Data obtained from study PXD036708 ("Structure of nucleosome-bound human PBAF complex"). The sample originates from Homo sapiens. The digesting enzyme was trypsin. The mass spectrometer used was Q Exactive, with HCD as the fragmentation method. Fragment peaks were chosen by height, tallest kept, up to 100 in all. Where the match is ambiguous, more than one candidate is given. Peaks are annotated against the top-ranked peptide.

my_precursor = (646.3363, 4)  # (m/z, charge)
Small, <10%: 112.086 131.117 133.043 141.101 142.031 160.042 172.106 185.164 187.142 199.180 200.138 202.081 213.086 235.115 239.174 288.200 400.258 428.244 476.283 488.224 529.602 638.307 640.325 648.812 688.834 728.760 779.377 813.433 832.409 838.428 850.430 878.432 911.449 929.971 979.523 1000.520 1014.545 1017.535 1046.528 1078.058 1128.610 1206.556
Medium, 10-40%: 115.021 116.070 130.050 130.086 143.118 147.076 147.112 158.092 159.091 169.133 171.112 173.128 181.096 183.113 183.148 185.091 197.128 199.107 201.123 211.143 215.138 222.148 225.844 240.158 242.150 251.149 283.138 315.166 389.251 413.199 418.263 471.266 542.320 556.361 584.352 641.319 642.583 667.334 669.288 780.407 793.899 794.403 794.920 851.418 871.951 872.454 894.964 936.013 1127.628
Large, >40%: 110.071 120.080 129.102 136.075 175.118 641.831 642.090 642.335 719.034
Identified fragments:
175.118,y1 +R
288.200,y2 +I
389.251,y3 +T
667.334,y5 +YN(deam)
1046.528,y8 +HEL
1206.556,y9 +C(cam)
688.834,y11++ +AV
793.899,y13++ +PI
529.602,y13+++
851.418,y14++ +D
471.266,b4
584.352,b5 +L
158.092,y1-NH3
979.523,b9-NH3
641.831,prec-H2O++++
642.090,prec-NH3++++
315.166,internal-LSN
110.071,imm(H)
112.086,imm(R-NH3)
133.043,imm(C(cam))
136.075,imm(Y)
642.335,prec-NH3++++ M+1
642.583,prec-NH3++++ M+2
794.403,y13++ M+1
Interpretation: RLSNLPTVDPIAVC(cam)HELYN(deam)TIR - 0.98
Chemical formula: C113H184N32O35S
Calculated mass: 2581.3323 Da
Mass error: -6.3 ppm
Observed mass: 2581.316 Da